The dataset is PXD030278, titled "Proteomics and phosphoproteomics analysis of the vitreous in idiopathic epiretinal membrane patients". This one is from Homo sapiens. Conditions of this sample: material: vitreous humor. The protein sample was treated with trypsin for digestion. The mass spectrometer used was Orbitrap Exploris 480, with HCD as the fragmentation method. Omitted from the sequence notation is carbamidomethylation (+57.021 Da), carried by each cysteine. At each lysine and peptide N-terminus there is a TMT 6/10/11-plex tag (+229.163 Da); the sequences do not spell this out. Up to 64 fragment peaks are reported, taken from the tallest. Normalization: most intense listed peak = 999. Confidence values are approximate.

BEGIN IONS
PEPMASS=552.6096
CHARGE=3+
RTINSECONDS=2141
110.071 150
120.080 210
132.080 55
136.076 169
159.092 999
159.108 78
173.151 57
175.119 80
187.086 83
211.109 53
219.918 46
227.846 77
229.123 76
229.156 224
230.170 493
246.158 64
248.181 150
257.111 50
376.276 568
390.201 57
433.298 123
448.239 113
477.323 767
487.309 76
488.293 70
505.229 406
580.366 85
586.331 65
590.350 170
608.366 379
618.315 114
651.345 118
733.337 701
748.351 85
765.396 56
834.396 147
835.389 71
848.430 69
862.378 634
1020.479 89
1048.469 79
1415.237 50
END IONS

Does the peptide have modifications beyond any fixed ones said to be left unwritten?
No, none to report.

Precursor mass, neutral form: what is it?
1654.807 Da, the result of (m/z minus 1.00728) times 3.

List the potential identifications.
CDIDEWMTK
Confidence in the match: 0.99
Next best: none in contention

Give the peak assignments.
y1 = 376.28, y2 = 477.32, y3 = 608.37, b1 = 390.20, b2 = 505.23, b3 = 618.32, b4 = 733.34, b5 = 862.38, b6 = 1048.47, y3-H2O = 590.35, W immonium = 159.09, tag ion = 230.17